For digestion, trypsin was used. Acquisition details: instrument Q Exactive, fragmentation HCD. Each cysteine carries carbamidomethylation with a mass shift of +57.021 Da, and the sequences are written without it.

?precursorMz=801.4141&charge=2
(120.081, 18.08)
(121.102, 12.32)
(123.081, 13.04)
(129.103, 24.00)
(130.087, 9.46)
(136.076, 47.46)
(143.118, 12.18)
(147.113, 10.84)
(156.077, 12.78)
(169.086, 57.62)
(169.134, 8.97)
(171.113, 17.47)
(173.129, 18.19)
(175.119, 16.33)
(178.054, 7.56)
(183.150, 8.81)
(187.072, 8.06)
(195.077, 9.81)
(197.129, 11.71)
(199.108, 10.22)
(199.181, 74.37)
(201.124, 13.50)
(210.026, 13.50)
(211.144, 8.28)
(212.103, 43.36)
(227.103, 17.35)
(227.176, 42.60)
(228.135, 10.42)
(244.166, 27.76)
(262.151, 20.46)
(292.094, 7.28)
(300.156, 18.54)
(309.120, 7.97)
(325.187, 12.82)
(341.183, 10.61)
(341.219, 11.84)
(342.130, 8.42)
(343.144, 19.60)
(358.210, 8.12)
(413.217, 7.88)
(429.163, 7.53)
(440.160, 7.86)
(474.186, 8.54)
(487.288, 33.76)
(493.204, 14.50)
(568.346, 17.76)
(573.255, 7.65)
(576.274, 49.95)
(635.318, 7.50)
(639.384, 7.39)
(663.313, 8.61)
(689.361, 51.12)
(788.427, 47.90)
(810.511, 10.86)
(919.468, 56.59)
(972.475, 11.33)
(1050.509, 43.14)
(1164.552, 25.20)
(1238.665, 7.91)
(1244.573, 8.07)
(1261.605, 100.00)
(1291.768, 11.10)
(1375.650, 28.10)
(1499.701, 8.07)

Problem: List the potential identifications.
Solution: LINPNMMVLGQESR
Confidence: very high, 99%

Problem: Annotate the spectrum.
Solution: 143.118: internal LG-CO; 171.113: internal LG; 175.119: y(1); 199.181: a(2); 212.103: internal NP; 227.176: b(2); 228.135: internal IN; 262.151: y(2); 325.187: internal INP; 341.219: b(3); 343.144: internal PNM; 474.186: internal PNMM; 573.255: internal PNMMV; 576.274: y(5); 689.361: y(6); 788.427: y(7); 919.468: y(8); 1050.509: y(9); 1164.552: y(10); 1244.573: y(11)-NH3; 1261.605: y(11); 1375.650: y(12)